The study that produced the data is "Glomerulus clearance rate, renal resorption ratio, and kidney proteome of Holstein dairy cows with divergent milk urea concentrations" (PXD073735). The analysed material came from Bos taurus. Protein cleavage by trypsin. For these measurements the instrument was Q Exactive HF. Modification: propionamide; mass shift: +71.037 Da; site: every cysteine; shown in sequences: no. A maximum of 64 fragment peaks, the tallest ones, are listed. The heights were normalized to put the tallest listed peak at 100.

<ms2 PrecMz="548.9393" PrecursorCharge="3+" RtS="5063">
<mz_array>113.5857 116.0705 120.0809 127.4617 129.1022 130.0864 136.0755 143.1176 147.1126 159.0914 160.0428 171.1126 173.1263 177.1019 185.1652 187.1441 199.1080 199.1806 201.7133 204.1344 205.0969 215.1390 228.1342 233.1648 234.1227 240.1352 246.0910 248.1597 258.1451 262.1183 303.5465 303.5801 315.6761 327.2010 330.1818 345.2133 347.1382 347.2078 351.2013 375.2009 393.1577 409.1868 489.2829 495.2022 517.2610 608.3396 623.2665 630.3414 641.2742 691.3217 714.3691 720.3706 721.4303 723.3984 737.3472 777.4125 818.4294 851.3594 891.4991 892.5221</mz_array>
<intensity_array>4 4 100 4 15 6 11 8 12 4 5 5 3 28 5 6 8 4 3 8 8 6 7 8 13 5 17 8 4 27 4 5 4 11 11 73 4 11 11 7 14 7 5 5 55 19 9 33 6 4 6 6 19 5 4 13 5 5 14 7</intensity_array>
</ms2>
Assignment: MNFFTLNFLGDPTK
Confidence: high
Modified residues: none | Elemental formula: C77H113N17O21S | Monoisotopic mass: 1643.8018 Da | Error: -3.5 ppm | Intensity explained: 59% | From protein: Carboxylic ester hydrolase (BREH1, F6RL89) | Protein positions: 301-314 | Organism: Bos taurus | Order not fixed by the main ion series: M1-N2, F4-T5, L6-N7, G10-D11
What each peak is: immonium F at 120.08, y3 at 345.21, y5 at 517.26, y6 at 630.34, b2 at 246.09, y1-H2O at 129.10, b3 at 393.16, y7 at 777.41, y1 at 147.11, y3-H2O at 327.20, b5-H2O at 623.27, y2 at 248.16, int(LG-CO) at 143.12, int(PT) at 199.11, int(LN) at 228.13, int(NFF) at 409.19, int(TL) at 215.14, y1-NH3 at 130.09, int(TL-CO) at 187.14, b5 at 641.27, int(LG) at 171.11, y2-NH3++ at 116.07, y6++ at 315.68
Another precursor seems to contribute: GFGLLGSIFGK (2+, m/z 548.31): y2 at 204.13, b2 at 205.10, b3 at 262.12, y3 at 351.20, b4 at 375.20, y6 at 608.34